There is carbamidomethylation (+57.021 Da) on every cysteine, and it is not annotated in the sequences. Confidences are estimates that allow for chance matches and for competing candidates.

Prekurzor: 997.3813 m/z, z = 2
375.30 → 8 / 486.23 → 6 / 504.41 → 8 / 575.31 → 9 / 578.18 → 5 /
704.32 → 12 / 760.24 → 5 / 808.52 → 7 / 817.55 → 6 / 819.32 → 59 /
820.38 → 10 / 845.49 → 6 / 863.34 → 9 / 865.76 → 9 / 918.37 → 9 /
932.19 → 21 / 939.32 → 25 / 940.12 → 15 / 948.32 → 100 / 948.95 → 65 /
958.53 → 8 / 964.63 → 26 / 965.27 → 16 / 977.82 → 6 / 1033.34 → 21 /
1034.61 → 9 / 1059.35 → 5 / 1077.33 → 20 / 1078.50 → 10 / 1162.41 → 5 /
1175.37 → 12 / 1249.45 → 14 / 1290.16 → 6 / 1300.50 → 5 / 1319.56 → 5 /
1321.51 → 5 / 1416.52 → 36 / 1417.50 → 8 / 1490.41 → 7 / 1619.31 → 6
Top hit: DFDSIS[+79.9663]SEDVDEAEAER [fair, 75%] or DFDSISS[+79.9663]EDVDEAEAER [speculative, 15%] or DFDS[+79.9663]ISSEDVDEAEAER [speculative, 10%]
Same sequence; the site is what is uncertain.
Fragment ions for the leading candidate: 375.30: y3+, 486.23: y4-H2O+, 504.41: y4+, 575.31: y5+, 578.18: b5+, 704.32: y6+, 817.55: y15-H3PO4++, 819.32: y7+, 820.38: y7+ M+1, 863.34: b8-H3PO4+, 918.37: y8+, 948.32: precursor-H3PO4++, 1033.34: y9+, 1059.35: b9-NH3+, 1077.33: b10-H3PO4+, 1078.50: b10-H3PO4+ M+1, 1162.41: y10+, 1175.37: b10+, 1249.45: y11+, 1321.51: b12-H3PO4+, 1416.52: y12+, 1417.50: y12+ M+1, 1490.41: b13+

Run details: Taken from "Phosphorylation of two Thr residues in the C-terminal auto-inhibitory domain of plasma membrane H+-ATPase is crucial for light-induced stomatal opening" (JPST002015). Sample from Arabidopsis thaliana. The sample: material: guard cell protoplasts; extract: phosphopeptides (HAMMOC enrichment). Cleavage enzyme: trypsin. Run on LTQ Orbitrap. Low-resolution MS/MS; allow 0.5 m/z on fragment masses.